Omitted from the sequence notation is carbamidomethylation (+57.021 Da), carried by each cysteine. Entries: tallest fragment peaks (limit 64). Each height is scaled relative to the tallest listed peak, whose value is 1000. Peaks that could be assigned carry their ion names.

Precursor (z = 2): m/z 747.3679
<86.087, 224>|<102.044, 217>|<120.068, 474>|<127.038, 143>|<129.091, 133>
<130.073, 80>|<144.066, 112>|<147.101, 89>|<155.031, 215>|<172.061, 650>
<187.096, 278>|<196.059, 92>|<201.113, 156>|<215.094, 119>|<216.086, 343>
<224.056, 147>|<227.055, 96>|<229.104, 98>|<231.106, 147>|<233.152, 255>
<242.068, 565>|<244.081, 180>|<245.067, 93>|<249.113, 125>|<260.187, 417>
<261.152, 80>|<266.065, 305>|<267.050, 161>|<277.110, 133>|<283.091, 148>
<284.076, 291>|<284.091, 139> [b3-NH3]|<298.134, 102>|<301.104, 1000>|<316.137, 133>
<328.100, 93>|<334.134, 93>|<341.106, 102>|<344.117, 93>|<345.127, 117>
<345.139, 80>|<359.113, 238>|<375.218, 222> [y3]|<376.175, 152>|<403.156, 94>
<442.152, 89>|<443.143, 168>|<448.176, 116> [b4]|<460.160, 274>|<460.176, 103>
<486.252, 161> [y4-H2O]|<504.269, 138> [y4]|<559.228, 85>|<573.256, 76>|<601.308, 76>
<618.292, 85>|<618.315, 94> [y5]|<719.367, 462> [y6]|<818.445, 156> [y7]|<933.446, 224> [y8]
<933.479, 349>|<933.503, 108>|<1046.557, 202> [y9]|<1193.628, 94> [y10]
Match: NGEFIDVTNEDLK
Conf.: almost certain, 99%
Mods: none
Formula: C64H100N16O25
Precursor mass error: +11.2 ppm
Explained intensity: 16%
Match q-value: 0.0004
Measured neutral mass: 1492.721 Da
Residues whose order the peaks leave open: N1-E3, D11-K13

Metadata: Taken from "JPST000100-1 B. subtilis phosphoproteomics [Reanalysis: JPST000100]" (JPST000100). Sampled organism(s): Bacillus subtilis. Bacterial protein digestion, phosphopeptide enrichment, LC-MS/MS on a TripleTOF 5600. Conditions of this sample: extract: phosphopeptide enrichment. The protease here was trypsin. Data acquired on TripleTOF 5600.